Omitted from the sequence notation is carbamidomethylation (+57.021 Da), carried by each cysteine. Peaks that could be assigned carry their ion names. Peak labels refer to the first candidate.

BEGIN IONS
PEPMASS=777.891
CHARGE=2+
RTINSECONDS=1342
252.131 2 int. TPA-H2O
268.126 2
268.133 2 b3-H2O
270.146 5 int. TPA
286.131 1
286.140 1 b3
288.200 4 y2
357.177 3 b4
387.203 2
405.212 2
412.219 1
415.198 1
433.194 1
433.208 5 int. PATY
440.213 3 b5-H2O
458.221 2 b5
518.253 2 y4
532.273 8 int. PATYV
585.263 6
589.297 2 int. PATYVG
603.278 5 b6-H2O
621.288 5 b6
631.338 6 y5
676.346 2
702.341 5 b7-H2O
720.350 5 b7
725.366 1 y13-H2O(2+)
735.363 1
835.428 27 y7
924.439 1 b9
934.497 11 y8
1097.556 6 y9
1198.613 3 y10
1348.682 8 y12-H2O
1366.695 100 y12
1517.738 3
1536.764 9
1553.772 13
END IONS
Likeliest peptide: STPATYVGFLDDIR [0.99]
Chemical formula: C70H107N17O23; Intensity explained: 83%; From protein: UvrABC system protein A (Amuc_2176, B2UPV5); Neutral mass: 1553.767 Da; Residues the ladder does not order: S1-T2, G8-F9, I13-R14

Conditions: Organism: Akkermansia muciniphila ATCC BAA-835. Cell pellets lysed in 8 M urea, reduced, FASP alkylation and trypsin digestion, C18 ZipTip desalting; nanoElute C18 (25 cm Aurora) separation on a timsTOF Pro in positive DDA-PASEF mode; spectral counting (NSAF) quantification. Sample details: strain: ATCC BAA-835; treatment: monoculture; medium: BHI base medium; material: cell pellet; time: 24 h. Proteins were cut into peptides with trypsin. Instrument | timsTOF Pro.